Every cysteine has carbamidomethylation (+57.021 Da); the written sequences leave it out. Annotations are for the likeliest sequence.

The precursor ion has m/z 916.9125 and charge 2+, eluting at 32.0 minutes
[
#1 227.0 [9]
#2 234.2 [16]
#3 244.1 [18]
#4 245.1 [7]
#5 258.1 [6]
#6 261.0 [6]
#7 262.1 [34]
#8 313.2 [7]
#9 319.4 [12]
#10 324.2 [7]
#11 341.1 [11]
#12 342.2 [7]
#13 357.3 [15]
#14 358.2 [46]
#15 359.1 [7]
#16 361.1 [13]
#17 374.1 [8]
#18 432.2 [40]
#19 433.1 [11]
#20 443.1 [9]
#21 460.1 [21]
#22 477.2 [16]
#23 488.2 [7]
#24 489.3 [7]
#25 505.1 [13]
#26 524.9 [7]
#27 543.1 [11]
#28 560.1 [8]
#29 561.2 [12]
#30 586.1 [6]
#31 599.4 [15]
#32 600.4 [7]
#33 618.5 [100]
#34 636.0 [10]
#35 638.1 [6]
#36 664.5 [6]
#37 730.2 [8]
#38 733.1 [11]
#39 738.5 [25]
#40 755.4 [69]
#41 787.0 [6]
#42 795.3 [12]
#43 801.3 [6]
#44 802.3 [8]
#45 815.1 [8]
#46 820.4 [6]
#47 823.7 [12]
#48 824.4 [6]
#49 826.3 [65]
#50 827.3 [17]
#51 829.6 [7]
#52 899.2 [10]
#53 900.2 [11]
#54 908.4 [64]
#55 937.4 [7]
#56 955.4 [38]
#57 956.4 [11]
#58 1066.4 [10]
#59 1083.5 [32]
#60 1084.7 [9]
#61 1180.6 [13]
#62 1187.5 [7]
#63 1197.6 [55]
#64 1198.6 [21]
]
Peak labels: 262.1 (y2), 361.1 (y3), 432.2 (y4), 561.2 (y5), 755.4 (y7), 826.3 (y8), 955.4 (y9), 1083.5 (y10), 1197.6 (y11), 738.5 (y13 2+), 795.3 (y14 2+), 244.1 (b2), 358.2 (b3), 505.1 (b4), 937.4 (y9-H2O), 1066.4 (y10-NH3), 1180.6 (y11-NH3), 341.1 (b3-NH3), 488.2 (b4-NH3), 733.1 (b6-NH3), 477.2 (a4), 1187.5 (a10), 599.4 (y11 2+ or b10-H2O 2+), 359.1 (b3 isotope), 433.1 (y4 isotope), 827.3 (y8 isotope), 956.4 (y9 isotope), 1198.6 (y11 isotope)
First choice: WGNFMNQEAHGEAVSR
How sure: 99%
Mods: none
Formula: C78H113N25O25S
Calculated monoisotopic mass: 1831.8060 Da
Precursor error: +2.4 ppm
Matched intensity: 58%
Backbone bonds with an ion: 12 of 15
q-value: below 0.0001
Precursor neutral mass: 1831.810 Da
Order taken from the database: W1-G2, H10-G11, S15-R16

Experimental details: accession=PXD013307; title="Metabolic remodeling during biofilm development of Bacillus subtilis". This one is from Bacillus subtilis subsp. subtilis NCIB 3610 = ATCC 6051 = DSM 10. Conditions of this sample: strain: NCIB 3610; material: pellicle biofilm cells; time: 32 h. Digestion: trypsin. Spectra were acquired by HCD fragmentation. Fragment masses are of low resolution, good to about 0.5 m/z.